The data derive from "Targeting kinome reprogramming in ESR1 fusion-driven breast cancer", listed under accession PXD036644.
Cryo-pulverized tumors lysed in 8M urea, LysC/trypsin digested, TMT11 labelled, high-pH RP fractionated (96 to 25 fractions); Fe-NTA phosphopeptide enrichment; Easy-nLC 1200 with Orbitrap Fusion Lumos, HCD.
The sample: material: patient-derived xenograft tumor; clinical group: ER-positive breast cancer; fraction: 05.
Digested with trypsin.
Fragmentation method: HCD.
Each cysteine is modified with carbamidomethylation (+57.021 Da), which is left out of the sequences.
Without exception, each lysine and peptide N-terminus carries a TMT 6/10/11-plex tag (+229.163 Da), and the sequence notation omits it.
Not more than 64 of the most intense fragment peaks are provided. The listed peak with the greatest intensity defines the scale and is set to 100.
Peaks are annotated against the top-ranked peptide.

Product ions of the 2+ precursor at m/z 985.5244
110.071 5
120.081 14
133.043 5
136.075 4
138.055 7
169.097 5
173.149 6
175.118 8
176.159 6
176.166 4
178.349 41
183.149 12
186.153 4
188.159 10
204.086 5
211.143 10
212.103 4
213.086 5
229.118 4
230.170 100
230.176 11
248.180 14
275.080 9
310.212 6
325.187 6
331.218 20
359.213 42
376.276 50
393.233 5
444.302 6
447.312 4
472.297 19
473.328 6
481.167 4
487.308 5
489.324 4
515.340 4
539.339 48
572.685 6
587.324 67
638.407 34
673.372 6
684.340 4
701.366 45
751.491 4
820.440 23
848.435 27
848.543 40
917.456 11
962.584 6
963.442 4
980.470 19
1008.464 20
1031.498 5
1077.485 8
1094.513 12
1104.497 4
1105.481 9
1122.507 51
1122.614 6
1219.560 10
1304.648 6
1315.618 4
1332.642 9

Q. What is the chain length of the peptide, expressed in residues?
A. The peptide has 12 residues.

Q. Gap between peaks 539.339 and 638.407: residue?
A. The interval measures 99.068 and matches valine (V), residue mass 99.068.

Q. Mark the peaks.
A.
376.276,y1
539.339,y2
638.407,y3
751.491,y4
848.543,y5
962.584,y6
1122.614,y7
359.213,b1
472.297,b2
587.324,b3
701.366,b4
848.435,b5
1008.464,b6
1122.507,b7
1219.560,b8
1332.642,b9
684.340,b4-NH3
1104.497,b7-H2O
1105.481,b7-NH3
1315.618,b9-NH3
331.218,a1
444.302,a2
673.372,a4
820.440,a5
980.470,a6
1094.513,a7
1304.648,a9
183.149,int. PI-CO
211.143,int. PI
212.103,int. NP
229.118,int. LD
275.080,int. CN
310.212,int. PIV
325.187,int. NPI
120.081,imm. F
133.043,imm. C(cam)
136.075,imm. Y
230.170,cleaved tag

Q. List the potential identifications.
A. ELDNFCNPIVYK, near certain, 99%

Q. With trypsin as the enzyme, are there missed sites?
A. No missed sites.

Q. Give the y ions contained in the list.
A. y1, y2, y3, y4, y5, y6 and y7.

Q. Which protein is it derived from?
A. Heat shock 70 kDa protein 4L (Hspa4l, P48722, Mus musculus), residues 777 to 788.

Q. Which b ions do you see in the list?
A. b1, b2, b3, b4, b5, b6, b7, b8 and b9.